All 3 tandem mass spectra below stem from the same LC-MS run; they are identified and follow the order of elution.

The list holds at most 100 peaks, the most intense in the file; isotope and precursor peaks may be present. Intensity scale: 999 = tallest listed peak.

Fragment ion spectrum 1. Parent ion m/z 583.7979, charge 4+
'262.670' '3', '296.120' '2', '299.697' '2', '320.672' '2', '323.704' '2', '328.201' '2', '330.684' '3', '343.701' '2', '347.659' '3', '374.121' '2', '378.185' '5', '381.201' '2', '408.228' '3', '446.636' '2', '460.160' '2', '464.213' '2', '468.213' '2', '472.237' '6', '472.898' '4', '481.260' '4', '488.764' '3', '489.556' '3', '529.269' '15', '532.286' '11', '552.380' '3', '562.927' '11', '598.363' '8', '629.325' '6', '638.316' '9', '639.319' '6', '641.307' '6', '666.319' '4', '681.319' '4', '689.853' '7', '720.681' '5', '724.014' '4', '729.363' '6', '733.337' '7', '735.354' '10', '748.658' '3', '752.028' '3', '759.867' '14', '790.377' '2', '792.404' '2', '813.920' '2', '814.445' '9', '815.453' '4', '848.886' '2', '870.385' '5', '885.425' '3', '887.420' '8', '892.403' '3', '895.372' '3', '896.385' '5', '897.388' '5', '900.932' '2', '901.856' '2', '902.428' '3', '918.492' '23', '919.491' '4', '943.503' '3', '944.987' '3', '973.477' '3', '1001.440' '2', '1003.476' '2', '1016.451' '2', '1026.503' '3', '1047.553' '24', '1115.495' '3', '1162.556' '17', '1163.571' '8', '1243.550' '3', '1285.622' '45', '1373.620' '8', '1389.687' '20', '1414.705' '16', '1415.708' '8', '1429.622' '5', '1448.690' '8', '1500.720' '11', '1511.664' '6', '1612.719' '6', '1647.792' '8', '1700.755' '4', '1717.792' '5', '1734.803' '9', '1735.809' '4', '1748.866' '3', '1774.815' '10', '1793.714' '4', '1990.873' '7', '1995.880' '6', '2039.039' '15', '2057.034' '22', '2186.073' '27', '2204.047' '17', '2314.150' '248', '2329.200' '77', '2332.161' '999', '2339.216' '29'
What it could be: {"RKQKGSEENLDETREQKEK": "high"}
Organism: Rattus norvegicus
Interpreted peaks: 262.670 = b4-NH3++, 299.697 = b5++, 472.237 = b8++, 529.269 = b9++, 598.363 = b5+, 629.325 = y10-H2O++, 638.316 = y10++, 729.363 = b18+++, 759.867 = y12++, 814.445 = b7+, 815.453 = b7+ M+1, 887.420 = y15-H2O++, 892.403 = b15-NH3++, 900.932 = b15++, 918.492 = y7+, 919.491 = y7+ M+1, 943.503 = b8+, 1047.553 = y8+, 1162.556 = y9+, 1163.571 = y9+ M+1, 1285.622 = b11+, 1389.687 = y11+, 1414.705 = b12+, 1415.708 = b12+ M+1, 1500.720 = y12-H2O+, 1647.792 = y13+, 1717.792 = y14-NH3+, 1734.803 = y14+, 1735.809 = y14+ M+1, 1774.815 = y15-NH3+, 2039.039 = b17-H2O+, 2057.034 = b17+, 2186.073 = b18+, 2332.161 = precursor+

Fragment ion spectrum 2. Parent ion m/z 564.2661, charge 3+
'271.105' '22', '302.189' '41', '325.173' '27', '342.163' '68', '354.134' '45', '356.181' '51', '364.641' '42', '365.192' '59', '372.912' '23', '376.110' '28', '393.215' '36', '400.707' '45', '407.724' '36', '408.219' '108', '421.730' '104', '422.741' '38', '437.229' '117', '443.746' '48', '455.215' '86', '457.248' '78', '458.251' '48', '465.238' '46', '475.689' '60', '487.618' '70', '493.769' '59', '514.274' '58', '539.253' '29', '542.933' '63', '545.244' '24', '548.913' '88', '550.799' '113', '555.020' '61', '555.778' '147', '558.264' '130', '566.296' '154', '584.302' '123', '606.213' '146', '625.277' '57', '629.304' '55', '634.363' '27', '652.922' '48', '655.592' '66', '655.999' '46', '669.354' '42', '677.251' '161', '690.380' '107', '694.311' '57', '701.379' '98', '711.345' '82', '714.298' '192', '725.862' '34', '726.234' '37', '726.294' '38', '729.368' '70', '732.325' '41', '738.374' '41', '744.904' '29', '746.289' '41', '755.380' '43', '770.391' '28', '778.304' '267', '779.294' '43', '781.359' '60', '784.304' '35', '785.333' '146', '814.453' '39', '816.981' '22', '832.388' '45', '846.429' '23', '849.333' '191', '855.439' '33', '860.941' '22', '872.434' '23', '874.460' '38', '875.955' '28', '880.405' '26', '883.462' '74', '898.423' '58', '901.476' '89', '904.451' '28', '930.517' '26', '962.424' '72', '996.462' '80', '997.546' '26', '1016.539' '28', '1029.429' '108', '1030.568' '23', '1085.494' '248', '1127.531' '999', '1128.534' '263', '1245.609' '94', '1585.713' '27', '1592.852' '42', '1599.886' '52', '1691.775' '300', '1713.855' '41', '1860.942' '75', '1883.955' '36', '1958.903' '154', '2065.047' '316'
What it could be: {"RHGSKYLATASTM(ox)DH": "very high"}
Organism: Rattus norvegicus
Interpreted peaks: 271.105 = y2+, 354.134 = y3-CH4SO+, 356.181 = b6-H2O++, 365.192 = b6++, 421.730 = b7++, 457.248 = b8++, 542.933 = precursor-CH4SO+++, 558.264 = precursor-H2O+++, 566.296 = b5+, 606.213 = y5+, 677.251 = y6+, 701.379 = a6+, 711.345 = b6-H2O+, 714.298 = y7-CH4SO+, 729.368 = b6+, 778.304 = y7+, 779.294 = y7+ M+1, 785.333 = y8-CH4SO+, 849.333 = y8+, 898.423 = y9-CH4SO+, 962.424 = y9+, 997.546 = b9-NH3+

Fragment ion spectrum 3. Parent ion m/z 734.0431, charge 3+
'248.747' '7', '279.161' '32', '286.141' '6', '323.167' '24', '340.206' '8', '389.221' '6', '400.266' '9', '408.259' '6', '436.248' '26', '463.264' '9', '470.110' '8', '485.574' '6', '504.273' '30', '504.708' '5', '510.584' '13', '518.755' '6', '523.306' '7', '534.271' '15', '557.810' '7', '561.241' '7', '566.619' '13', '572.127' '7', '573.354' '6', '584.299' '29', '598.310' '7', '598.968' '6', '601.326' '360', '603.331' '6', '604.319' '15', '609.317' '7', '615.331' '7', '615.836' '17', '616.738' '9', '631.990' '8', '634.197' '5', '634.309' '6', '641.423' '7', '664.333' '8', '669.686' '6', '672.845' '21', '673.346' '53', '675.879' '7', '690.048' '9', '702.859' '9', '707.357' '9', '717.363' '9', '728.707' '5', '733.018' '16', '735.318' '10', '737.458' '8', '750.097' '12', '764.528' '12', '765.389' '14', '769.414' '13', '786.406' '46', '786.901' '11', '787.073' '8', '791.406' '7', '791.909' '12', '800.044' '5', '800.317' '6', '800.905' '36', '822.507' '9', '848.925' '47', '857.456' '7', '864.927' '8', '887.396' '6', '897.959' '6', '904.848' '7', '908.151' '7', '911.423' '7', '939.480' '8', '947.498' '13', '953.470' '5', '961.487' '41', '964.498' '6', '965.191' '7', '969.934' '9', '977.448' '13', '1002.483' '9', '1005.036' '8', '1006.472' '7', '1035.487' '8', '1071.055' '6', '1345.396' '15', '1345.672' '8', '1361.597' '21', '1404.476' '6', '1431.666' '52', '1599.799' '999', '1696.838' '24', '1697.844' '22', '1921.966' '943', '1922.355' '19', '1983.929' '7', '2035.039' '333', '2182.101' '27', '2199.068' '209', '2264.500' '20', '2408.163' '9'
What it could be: {"RIRFILGEEDDSPAPPQLF": "high"}
Interpreted peaks: 279.161 = y2+, 323.167 = int(PPQ), 400.266 = b6++, 436.248 = int(PPQL), 504.273 = y4+, 557.810 = b9++, 573.354 = b4+, 584.299 = y5-NH3+, 601.326 = y5+, 615.331 = b10++, 664.333 = b11-NH3++, 672.845 = b11++, 707.357 = b12-H2O++, 769.414 = y7+, 791.406 = b14-H2O++, 791.909 = b14-H2O++ M+1, 848.925 = b15++, 953.470 = y9-H2O+, 961.487 = b17++, 1431.666 = b12+, 1599.799 = b14+, 1696.838 = b15+, 1697.844 = b15+ M+1, 1921.966 = b17+, 2035.039 = b18+

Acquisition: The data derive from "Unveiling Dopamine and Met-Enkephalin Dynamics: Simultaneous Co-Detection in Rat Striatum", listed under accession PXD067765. Origin (species): Rattus norvegicus. Sample conditions: material: striatal slice releasate; extract: C18 microbead capture. A protease was not used on the sample before the peptides were measured. The instrument used was timsTOF Pro 2.